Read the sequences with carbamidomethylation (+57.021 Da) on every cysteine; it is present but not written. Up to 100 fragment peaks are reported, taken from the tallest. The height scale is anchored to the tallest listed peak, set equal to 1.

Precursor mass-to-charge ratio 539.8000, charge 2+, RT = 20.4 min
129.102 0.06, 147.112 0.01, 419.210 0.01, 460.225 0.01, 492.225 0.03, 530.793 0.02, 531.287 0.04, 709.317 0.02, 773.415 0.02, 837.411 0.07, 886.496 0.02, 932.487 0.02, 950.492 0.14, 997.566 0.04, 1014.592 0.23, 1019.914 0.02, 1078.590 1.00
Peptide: KLKEQM(ox)SAK (good, 95%)
Modifications: oxidation on M6
Formula: C45H83N13O15S
Calculated mass: 1077.5852 Da
Error: +0.2 ppm
Source protein: Exocyst complex component 6 (EXOC6, Q8TAG9)
Order not shown by the fragments: E4-A8
Peak annotations: 129.102 (y1-H2O) | 147.112 (y1) | 419.210 (y7++) | 530.793 (precursor-H2O++) | 531.287 (precursor-NH3++) | 709.317 (y6) | 773.415 (y7-CH4SO) | 837.411 (y7) | 886.496 (y8-CH4SO) | 932.487 (b8) | 950.492 (y8) | 1078.590 (precursor)

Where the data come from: organism=Homo sapiens. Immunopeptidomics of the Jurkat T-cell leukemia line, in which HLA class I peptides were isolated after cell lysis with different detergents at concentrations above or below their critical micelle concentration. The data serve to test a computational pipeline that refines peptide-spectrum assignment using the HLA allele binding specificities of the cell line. Recorded for this sample: strain: Jurkat; material: cells; health: T-cell acute lymphoblastic leukemia; treatment: lysis with sodium deoxycholate; dose: 0.25% (w/v); extract: HLA class I immunoprecipitation (W6/32); fraction: pooled odd fractions. No protease was added before measurement. Instrument of acquisition: Orbitrap Fusion Lumos.